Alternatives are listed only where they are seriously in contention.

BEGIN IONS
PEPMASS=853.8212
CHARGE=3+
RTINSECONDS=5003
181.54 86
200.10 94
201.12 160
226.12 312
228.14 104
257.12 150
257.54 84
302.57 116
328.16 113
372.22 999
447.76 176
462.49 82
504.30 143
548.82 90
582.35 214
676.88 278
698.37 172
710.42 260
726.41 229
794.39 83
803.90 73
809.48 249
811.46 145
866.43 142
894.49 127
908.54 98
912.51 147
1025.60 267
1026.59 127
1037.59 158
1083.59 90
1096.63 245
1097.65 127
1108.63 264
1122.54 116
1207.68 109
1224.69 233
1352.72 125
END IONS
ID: RLAEIDLTLAQQVAEVVGAPIPQK
Match confidence: 99%
Lower-ranked matches: none close
Modified residues: none
Precursor error: -0.6 ppm
Backbone bonds with an ion: 14 of 23
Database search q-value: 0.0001
From protein: Catalase (ASPBRDRAFT_130627, A0A1L9UD77)
Organism: Aspergillus brasiliensis
Residues the ladder does not order: R1-D6, G18-A19, P20-I21, P22-K24
Peak assignments:
ion	m/z
int(AQ)	200.10
int(PQ)	226.12
int(QV)	228.14
int(QQ)	257.12
int(AQQ)	328.16
y3+	372.22
b8-H2O++	447.76
b9-H2O++	504.30
b10++	548.82
y5+	582.35
b12++	676.88
b6+	698.37
y7+	710.42
b13++	726.41
y8+	809.48
b7+	811.46
b8-H2O+	894.49
y9+	908.54
b8+	912.51
b9+	1025.60
y10+	1037.59
b10+	1096.63
y11+	1108.63
y12+	1207.68
b11+	1224.69
b12+	1352.72

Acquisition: Taxon: Aspergillus brasiliensis CBS 101740. Sample conditions: strain: CBS 101740; material: conidia; treatment: pulsed light; dose: 1.24 J/cm2. Proteolysis: trypsin. Measurements were performed with Q Exactive HF as the instrument.